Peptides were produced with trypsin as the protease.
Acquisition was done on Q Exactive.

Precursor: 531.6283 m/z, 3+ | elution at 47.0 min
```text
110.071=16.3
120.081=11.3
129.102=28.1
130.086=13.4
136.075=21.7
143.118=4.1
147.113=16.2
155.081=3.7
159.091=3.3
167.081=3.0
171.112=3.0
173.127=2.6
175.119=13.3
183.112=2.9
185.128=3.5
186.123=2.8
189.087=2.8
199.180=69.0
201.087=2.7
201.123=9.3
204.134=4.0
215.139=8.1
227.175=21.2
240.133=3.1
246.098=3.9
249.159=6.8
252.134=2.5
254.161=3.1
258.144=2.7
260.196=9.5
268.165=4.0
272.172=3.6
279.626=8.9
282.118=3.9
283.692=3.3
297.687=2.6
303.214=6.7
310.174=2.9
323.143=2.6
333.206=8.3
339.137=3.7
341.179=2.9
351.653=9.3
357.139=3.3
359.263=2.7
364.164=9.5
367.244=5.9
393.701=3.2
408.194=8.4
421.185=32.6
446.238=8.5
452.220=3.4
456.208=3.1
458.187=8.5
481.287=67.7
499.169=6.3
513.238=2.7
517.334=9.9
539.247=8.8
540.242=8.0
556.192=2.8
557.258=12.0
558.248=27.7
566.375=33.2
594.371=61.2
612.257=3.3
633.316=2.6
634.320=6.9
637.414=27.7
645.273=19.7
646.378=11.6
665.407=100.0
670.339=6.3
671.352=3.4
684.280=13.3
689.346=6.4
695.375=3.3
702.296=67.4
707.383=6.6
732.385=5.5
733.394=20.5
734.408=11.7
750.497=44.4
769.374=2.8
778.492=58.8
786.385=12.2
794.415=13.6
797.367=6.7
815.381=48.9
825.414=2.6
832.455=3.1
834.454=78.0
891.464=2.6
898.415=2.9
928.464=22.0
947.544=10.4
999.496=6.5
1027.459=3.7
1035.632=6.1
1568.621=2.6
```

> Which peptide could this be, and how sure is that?
RPLNIAIIGSHGC(+57.02)GK (99%)

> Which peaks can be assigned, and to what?
110.07,H immonium
129.10,y1-H2O
130.09,y1-NH3
143.12,internal IG-CO
147.11,y1
171.11,internal IG
175.12,b3-H2O 2+
185.13,internal IA
186.12,y2-H2O
199.18,internal II-CO
204.13,y2
227.18,internal II
240.13,internal IGS-H2O
254.16,b2
258.14,internal IGS
279.63,y5 2+
282.12,internal GSH
297.69,b5 2+
323.14,y6 2+
333.21,b6 2+
351.65,y7 2+
364.16,y3
367.24,b3
408.19,y8 2+
421.19,y4
481.29,b4
558.25,y5
566.38,a5
594.37,b5
637.41,a6
645.27,y6
665.41,b6
684.28,y7-H2O
695.38,b13 2+
702.30,y7
750.50,a7
778.49,b7
797.37,y8-H2O
815.38,y8
928.46,y9
999.50,y10
1035.63,b10

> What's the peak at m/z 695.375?
The identity of the m/z 695.375 peak is b13 2+: the first 13 residues (RPLNIAIIGSHGC), charge 2+.